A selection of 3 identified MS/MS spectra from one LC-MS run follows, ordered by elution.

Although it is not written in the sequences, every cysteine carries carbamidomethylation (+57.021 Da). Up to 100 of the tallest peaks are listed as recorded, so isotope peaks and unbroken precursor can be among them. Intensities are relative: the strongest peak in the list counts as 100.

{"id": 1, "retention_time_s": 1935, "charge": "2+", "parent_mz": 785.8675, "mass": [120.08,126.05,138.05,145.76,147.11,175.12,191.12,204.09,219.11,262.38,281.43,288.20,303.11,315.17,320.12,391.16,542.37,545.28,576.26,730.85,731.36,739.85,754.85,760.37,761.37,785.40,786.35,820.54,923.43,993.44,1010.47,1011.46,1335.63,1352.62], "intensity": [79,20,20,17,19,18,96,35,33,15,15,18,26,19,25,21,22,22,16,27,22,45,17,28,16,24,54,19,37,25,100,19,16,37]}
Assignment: AFGDGLSYSQFNHK
Probability correct: 0.99
Fragment matches:
m/z 147.11: y1
m/z 545.28: y4
m/z 760.37: y6
m/z 923.43: y7
m/z 1010.47: y8
m/z 1352.62: y12
m/z 219.11: b2
m/z 391.16: b4
m/z 993.44: y8-17
m/z 191.12: a2
m/z 320.12: int(FGD)
m/z 120.08: Imm-F
m/z 761.37: y6+i

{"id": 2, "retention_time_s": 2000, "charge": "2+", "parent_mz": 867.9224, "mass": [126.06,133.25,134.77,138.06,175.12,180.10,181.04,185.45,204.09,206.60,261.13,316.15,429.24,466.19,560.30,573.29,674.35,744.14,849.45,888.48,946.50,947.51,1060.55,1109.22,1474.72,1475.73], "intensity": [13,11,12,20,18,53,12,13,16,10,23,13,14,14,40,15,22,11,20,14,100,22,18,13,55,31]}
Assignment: IM[Oxidation]PDTTNPPSYVLDR
Probability correct: 0.90
Fragment matches:
m/z 175.12: y1
m/z 849.45: y7
m/z 946.50: y8
m/z 1474.72: y13
m/z 261.13: b2
m/z 560.30: int(PSYVL)
m/z 1475.73: y13+i

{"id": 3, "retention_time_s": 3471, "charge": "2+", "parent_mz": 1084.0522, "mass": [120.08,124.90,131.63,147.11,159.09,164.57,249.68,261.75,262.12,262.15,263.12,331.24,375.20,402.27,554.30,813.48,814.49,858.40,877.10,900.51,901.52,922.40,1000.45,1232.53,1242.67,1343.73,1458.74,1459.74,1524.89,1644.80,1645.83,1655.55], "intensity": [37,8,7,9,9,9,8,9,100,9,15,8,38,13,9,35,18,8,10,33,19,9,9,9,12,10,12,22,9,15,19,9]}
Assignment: FNIFWDTDNLSPSQVAAIK isolated at M+1
Probability correct: 0.99
Fragment matches:
m/z 147.11: y1
m/z 331.24: y3
m/z 402.27: y4
m/z 813.48: y8
m/z 900.51: y9
m/z 1242.67: y12
m/z 1458.74: y14
m/z 262.12: b2
m/z 375.20: b3
m/z 120.08: Imm-F
m/z 159.09: Imm-W
m/z 263.12: b2+i
m/z 814.49: y8+i
m/z 901.52: y9+i
m/z 1459.74: y14+i

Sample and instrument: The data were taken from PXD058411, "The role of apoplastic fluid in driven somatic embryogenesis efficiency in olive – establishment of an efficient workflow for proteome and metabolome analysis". The sample was sourced from Olea europaea subsp. europaea. The study develops a workflow to analyse proteins and metabolites secreted by olive embryogenic cultures into their liquid conditioned medium, to explore factors affecting somatic embryogenesis competence. Secreted proteins were concentrated by lyophilization, precipitated, and identified by LC-MS/MS, while metabolites were profiled by NMR against fresh control medium. Recorded for this sample: strain: cultivar Galega vulgar, embryogenic line; material: conditioned culture medium (secretome). The proteins underwent trypsin digestion. These spectra were measured on Orbitrap Exploris 240.